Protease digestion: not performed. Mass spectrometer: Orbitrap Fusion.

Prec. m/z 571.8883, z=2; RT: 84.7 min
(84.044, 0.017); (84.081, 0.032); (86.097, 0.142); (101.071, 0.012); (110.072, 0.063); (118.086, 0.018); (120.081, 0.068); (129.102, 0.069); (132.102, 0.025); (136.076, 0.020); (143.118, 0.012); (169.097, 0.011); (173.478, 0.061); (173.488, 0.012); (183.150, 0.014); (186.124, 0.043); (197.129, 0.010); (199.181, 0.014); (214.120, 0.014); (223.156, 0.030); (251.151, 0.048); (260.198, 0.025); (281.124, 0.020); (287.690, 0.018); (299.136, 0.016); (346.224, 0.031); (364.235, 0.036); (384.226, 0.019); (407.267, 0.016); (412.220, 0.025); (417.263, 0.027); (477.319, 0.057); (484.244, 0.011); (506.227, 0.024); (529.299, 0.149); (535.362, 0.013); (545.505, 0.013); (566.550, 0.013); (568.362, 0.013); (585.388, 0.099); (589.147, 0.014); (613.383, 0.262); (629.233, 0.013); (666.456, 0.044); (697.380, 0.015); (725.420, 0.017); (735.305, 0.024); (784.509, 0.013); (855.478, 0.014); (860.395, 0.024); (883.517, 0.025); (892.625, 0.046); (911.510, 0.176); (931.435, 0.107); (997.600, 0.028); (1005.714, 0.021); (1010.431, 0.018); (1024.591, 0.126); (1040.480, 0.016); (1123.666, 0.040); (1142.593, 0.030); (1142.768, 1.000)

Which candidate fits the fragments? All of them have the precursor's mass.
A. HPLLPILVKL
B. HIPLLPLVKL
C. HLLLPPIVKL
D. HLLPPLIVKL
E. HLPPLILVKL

Candidate C, HLLLPPIVKL. b and y ions with a match: 4 for A, 7 for B, 10 for C, 7 for D and 6 for E.

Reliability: firm
Interpreted peaks:
| m/z | ion |
|---|---|
| 132.102 | y1 |
| 260.198 | y2 |
| 666.456 | y6 |
| 892.625 | y8 |
| 1005.714 | y9 |
| 251.151 | b2 |
| 364.235 | b3 |
| 477.319 | b4 |
| 287.690 | b5++ |
| 784.509 | b7 |
| 346.224 | b3-H2O |
| 223.156 | a2 |
| 1142.768 | p |
| 84.081 | immonium K-NH3 |
| 86.097 | immonium L/I |
| 110.072 | immonium H |
Further peaks fit a co-eluting peptide: RLFPVPGSGLV (2+, m/z 571.34): y1 118.086, b3 417.263, y6 529.299, b5 613.383, y8 725.420, b9 911.510, b10 1024.591